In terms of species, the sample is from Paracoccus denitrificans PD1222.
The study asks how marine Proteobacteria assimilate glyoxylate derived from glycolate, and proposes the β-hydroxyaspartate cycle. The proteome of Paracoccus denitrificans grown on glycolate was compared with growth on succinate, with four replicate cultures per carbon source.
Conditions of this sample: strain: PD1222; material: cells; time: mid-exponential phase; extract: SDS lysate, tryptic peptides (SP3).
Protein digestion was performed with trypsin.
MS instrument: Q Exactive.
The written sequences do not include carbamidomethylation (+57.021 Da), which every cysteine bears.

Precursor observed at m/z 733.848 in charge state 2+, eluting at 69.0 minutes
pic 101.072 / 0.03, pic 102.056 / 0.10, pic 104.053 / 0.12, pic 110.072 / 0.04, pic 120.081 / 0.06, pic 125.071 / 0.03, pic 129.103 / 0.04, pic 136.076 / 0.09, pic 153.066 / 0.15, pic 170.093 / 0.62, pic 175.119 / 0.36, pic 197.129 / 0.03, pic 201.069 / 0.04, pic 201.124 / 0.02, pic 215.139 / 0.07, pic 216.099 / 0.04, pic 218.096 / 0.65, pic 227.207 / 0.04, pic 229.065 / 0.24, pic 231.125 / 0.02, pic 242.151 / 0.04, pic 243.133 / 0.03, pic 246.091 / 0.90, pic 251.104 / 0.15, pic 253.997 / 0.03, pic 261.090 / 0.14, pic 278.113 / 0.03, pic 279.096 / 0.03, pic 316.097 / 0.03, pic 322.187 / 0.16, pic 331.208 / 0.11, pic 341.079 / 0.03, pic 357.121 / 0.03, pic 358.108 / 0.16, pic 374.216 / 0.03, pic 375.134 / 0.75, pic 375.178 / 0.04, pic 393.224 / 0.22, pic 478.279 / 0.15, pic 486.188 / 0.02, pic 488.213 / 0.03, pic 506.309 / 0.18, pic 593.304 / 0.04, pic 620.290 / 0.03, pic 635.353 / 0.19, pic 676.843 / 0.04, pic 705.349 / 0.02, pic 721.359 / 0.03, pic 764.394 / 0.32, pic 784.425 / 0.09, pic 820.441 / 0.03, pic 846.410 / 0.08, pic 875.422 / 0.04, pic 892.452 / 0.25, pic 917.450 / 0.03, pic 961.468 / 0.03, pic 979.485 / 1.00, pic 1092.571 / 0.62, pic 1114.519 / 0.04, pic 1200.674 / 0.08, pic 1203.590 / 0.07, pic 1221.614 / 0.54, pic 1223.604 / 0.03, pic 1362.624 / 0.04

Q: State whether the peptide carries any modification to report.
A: The answer is no.

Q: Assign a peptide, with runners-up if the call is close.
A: NMELSQEELAFR
How sure: 99%

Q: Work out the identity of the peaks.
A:
- 101.072: imm(Q)
- 102.056: imm(E)
- 104.053: imm(M)
- 120.081: imm(F)
- 175.119: y1
- 201.124: LS internal
- 215.139: EL-CO internal
- 216.099: SQ internal
- 218.096: a2
- 229.065: b2-NH3
- 243.133: EL internal
- 246.091: b2
- 261.090: ME internal
- 322.187: y2
- 357.121: b3-H2O
- 358.108: b3-NH3
- 375.134: b3
- 393.224: y3
- 488.213: b4
- 506.309: y4
- 635.353: y5
- 764.394: y6
- 875.422: y7-NH3
- 892.452: y7
- 961.468: y8-H2O
- 979.485: y8
- 1092.571: y9
- 1221.614: y10